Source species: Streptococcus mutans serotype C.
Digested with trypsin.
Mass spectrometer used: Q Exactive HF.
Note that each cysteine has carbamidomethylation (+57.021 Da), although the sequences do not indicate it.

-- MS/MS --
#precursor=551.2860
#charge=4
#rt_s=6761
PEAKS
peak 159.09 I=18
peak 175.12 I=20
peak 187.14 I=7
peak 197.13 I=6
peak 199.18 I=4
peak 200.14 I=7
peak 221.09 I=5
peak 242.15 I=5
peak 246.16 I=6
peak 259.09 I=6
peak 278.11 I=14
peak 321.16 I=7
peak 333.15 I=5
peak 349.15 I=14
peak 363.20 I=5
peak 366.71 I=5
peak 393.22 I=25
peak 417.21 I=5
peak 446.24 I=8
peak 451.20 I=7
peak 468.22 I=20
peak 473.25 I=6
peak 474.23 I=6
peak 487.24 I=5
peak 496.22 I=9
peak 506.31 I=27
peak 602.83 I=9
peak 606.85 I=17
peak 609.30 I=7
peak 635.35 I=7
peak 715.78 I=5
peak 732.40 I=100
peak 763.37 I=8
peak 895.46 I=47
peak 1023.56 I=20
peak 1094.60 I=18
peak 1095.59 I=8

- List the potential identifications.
  YGGAFLEELQAKYPELFAR (0.99)

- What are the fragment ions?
  175.12 (y1) | 200.14 (internal-AK) | 221.09 (b2) | 242.15 (internal-LQ) | 246.16 (y2) | 259.09 (internal-EE) | 278.11 (b3) | 321.16 (a4) | 333.15 (internal-GGAF) | 349.15 (b4) | 363.20 (internal-AKY) | 366.71 (y6++) | 393.22 (y3) | 468.22 (a5) | 496.22 (b5) | 506.31 (y4) | 602.83 (y10-H2O++) | 609.30 (b6) | 635.35 (y5) | 732.40 (y6) | 895.46 (y7) | 1023.56 (y8) | 1094.60 (y9)

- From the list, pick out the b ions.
  b2, b3, b4, b5 and b6.

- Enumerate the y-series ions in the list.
  y1, y2, y3, y4, y5, y6, y7, y8 and y9.